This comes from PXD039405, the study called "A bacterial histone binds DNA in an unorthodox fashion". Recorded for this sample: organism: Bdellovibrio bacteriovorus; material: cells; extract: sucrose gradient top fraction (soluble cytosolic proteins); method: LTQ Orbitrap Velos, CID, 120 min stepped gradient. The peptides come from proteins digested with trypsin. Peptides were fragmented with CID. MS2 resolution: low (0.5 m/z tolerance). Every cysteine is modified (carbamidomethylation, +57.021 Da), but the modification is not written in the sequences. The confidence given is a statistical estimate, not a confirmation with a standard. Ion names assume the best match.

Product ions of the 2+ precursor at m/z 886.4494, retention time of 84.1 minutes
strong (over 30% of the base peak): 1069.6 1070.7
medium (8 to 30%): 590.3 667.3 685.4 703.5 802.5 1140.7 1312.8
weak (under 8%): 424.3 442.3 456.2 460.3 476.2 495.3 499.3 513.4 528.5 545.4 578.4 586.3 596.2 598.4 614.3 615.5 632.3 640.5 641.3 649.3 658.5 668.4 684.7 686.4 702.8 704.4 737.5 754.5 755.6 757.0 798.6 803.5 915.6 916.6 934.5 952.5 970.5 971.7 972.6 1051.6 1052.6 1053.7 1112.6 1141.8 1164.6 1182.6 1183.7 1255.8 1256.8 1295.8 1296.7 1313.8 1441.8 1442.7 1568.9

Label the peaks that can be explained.
y5: 476.2
y6: 590.3
y8: 802.5
y10: 972.6
y11: 1069.6
y12: 1140.7
y13: 1255.8
y14: 1312.8
y15: 1441.8
y16++: 757.0
b5: 460.3
b7: 632.3
b11: 970.5
b13: 1182.6
b14: 1296.7
b17: 1568.9
y11-NH3: 1052.6
b5-H2O: 442.3
b6-H2O: 499.3
b7-H2O: 614.3
b11-H2O: 952.5
b13-H2O: 1164.6
b8-H2O or y7-H2O: 685.4
y7 or b8: 703.5
b7-H2O M+1: 615.5
y8 M+1: 803.5
y11-NH3 M+1: 1053.7
y11 M+1: 1070.7
y12 M+1: 1141.8
b13 M+1: 1183.7
y13 M+1: 1256.8
y14 M+1: 1313.8
y15 M+1: 1442.7

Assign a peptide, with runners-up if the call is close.
#1 TGTAEGDAPGLVLNSANGK, probability 99%

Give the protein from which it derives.
FecR protein domain-containing protein (Bd1118, Q6MNW2, Bdellovibrio bacteriovorus), residues 128 to 146.

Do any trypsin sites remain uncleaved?
Count: 0.

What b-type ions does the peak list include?
b5, b7, b11, b13, b14 and b17.